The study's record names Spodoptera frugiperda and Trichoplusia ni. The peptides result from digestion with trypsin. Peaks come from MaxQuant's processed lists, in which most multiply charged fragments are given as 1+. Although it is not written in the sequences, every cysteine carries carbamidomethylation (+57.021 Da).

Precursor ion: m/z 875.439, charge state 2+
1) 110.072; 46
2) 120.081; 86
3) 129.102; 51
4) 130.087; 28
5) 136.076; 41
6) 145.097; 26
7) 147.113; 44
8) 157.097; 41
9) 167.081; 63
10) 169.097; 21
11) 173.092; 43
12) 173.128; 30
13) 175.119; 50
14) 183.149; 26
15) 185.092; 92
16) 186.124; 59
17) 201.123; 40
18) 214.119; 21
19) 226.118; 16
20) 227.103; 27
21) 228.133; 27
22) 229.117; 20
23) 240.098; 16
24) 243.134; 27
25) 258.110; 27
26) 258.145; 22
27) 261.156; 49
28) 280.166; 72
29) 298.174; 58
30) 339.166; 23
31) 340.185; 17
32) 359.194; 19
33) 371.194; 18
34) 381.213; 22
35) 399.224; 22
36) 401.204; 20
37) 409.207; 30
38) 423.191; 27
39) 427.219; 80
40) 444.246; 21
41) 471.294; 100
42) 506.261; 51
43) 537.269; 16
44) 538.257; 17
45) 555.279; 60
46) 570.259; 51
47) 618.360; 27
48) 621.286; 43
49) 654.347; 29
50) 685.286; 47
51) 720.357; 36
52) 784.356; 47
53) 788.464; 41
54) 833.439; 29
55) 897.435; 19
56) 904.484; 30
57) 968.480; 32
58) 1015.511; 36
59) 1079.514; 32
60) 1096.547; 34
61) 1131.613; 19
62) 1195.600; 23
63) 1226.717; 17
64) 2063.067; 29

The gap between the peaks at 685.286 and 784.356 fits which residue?
Spacing 99.070 -> valine (V), residue mass 99.068.

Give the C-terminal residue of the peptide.
Residue: lysine (K).

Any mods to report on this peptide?
Yes - oxidation on M13.

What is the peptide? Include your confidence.
PSLEQVQAIVDFM[Oxidation]EK
Estimated confidence: 99%
Runners-up: none close

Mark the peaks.
120.081 (F immonium), 129.102 (y(1)-H2O+), 130.087 (y(1)-NH3+), 147.113 (y(1)+), 157.097 (a(2)+), 167.081 (b(2)-H2O+), 173.128 (SL-CO internal), 185.092 (b(2)+), 201.123 (SL internal), 228.133 (QV internal), 240.098 (EQ-H2O internal), 243.134 (LE internal), 258.110 (EQ internal), 258.145 (y(2)-H2O+), 280.166 (b(3)-H2O+), 298.174 (b(3)+), 359.194 (y(3)-CH4SO+), 371.194 (LEQ internal), 399.224 (a(4)+), 409.207 (b(4)-H2O+), 423.191 (y(3)+), 427.219 (b(4)+), 506.261 (y(4)-CH4SO+), 537.269 (b(5)-H2O+), 538.257 (b(5)-NH3+), 555.279 (b(5)+), 570.259 (y(4)+), 621.286 (y(5)-CH4SO+), 654.347 (b(6)+), 685.286 (y(5)+), 720.357 (y(6)-CH4SO+), 784.356 (y(6)+), 833.439 (y(7)-CH4SO+), 897.435 (y(7)+), 968.480 (y(8)+), 1079.514 (y(9)-NH3+), 1096.547 (y(9)+), 1195.600 (y(10)+)

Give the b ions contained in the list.
b2, b3, b4, b5 and b6.